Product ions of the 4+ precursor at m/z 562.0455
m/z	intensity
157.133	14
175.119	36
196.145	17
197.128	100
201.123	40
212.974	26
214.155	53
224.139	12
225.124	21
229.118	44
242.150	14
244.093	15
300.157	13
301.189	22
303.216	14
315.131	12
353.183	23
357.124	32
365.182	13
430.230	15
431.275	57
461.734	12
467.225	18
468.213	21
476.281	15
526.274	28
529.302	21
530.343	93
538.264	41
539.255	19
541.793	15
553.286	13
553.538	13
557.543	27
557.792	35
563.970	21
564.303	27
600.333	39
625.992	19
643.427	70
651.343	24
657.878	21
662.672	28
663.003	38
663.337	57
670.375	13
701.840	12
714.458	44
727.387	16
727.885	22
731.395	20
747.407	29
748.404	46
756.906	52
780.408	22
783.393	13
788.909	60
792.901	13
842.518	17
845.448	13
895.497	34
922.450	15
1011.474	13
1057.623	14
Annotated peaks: y1 (175.12), y2 (303.22), y3 (431.28), y4 (530.34), y5 (643.43), y6 (714.46), y7 (842.52), y9 (1057.62), y9^2+ (529.30), y11^2+ (657.88), y12^2+ (731.40), y13^2+ (788.91), y13^3+ (526.27), y14^2+ (845.45), y14^3+ (563.97), y16^3+ (625.99), b2 (242.15), y13-CH4SO^2+ (756.91), y13-NH3^2+ (780.41), b2-H2O (224.14), b2-NH3 (225.12), b3-NH3 (353.18), b4-H2O (467.23), b4-NH3 (468.21), b5-H2O (538.26), b5-NH3 (539.26), b6-H2O (651.34), a2 (214.16), precursor-H2O^4+ (557.54), precursor-NH3^4+ (557.79), int. ID-CO (201.12), int. ID (229.12), int. QD (244.09), int. DAI (300.16), int. QDA (315.13), y14^3+ M+1 (564.30)
Peptide call: QIQDAIDM(+15.99)EKSQQALVQKR
Estimated probability: 99%
Mods: oxidation on M8 | Formula: C93H161N29O33S | Monoisotopic mass: 2244.1532 Da | Error: -0.1 ppm | Share of listed intensity explained: 61% | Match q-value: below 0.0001
Likely co-fragmented peptide: EAC(+71.04)FAVEGPK, 2+, precursor 561.27. Ions: y3 (301.19), y4 (430.23), y6 (600.33), y7 (747.41)

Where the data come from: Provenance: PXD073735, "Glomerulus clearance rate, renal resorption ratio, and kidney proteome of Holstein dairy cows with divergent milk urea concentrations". organism=Bos taurus. Conditions of this sample: strain: German Holstein; material: kidney cortex and medulla; medium: total mixed ration, 15% crude protein. Digested with trypsin. The mass spectrometer was Q Exactive HF.